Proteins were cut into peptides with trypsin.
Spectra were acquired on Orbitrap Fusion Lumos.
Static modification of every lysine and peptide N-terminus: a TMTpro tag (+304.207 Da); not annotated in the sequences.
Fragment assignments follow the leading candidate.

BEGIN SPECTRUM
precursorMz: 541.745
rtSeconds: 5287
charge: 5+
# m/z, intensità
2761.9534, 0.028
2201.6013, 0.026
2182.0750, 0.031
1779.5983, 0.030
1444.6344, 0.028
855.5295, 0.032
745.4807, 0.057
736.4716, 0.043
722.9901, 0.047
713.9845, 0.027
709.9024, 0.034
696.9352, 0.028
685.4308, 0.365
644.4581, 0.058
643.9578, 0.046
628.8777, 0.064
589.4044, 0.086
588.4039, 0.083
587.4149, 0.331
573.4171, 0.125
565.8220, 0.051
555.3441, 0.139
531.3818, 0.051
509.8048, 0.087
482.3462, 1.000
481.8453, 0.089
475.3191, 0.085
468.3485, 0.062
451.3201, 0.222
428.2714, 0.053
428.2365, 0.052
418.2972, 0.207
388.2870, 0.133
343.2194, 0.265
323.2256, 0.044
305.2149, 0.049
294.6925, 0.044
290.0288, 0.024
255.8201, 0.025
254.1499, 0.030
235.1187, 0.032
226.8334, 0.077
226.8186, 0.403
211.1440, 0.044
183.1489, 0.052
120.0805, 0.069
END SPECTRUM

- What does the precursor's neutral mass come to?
  Taking the proton mass 1.00728 off the m/z and then multiplying by 5 gives 2703.689 Da.

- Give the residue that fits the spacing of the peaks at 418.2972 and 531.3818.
  The separation is 113.0846, consistent with leucine or isoleucine (L/I) at residue mass 113.0841.

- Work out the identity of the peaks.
  y1 +K at 451.3201, y2^2 +H at 294.6925, y3 +P at 685.4308, y3^2 at 343.2194, y5 +GL at 855.5295, y5^2 at 428.2714, y6^2 +Y at 509.8048, y10^2 at 709.9024, b1 +L at 418.2972, b2 +I at 531.3818, b3^2 +K at 482.3462, b5^2 +PL at 587.4149, b6^2 +L at 643.9578, b8^2 +GT at 722.9901, b8-18^2 at 713.9845, int(PL-28) at 183.1489, int(PL) at 211.1440, int(PH) at 235.1187, cleaved tag at 305.2149, b6^2 M+1 at 644.4581

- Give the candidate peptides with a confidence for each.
  LIKPLLGTLEYGLPHK, very high

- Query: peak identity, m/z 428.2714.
  The ion at m/z 428.2714 is y5^2, corresponding to the last 5 residues (GLPHK), charge 2+.

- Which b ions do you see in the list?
  b1, b2, b3, b5, b6 and b8.